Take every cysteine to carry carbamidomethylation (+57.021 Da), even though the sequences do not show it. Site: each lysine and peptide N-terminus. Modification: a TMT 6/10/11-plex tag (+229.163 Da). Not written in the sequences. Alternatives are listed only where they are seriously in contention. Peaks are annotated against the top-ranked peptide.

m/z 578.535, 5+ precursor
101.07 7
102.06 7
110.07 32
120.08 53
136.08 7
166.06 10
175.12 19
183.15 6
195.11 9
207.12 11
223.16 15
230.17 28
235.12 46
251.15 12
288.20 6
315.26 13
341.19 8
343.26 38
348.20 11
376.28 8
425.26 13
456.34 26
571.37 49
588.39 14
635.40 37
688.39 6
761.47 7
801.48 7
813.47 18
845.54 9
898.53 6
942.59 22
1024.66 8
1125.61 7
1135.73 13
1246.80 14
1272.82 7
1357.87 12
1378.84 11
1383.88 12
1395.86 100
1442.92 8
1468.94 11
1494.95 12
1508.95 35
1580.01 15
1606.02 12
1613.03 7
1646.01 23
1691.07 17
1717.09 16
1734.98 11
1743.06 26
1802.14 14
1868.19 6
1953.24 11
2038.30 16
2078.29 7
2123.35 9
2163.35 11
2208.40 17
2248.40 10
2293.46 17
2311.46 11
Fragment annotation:
101.07 imm Q
102.06 imm E
110.07 imm H
120.08 imm F
175.12 y1+
195.11 int. PP
207.12 int. PH-CO
223.16 int. HI-CO
230.17 cleaved tag
235.12 int. PH
251.15 int. HI
288.20 y2+
315.26 a1+
341.19 int. PSR
343.26 b1+
348.20 int. PHI
425.26 y3+
456.34 b2+
571.37 b3+
635.40 y5+
688.39 int. PHIPSR
813.47 b5+
845.54 y7+
942.59 y8+
1378.84 y12-NH3+
1395.86 y12+
1508.95 y13+
1646.01 y14+
1743.06 y15+
Candidate: ILDQNFGEPHIPSRLPPLPLHIR (99%)
Elemental formula: C131[13C]4H215N36[15N]O33 | Monoisotopic mass: 2887.6388 Da | Bonds covered: 14 of 22 | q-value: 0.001 | Protein: Phosphatase and actin regulator 4 (PHACTR4, Q8IZ21) | Residues the ladder does not order: Q4-N5, F6-E8, P12-L15, P17-L18, P19-L20

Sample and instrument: The sample is from Homo sapiens. Proteolysis was carried out with trypsin. Spectrometer: Q Exactive HF-X. The software merged each recognised isotope cluster into one peak at charge 1.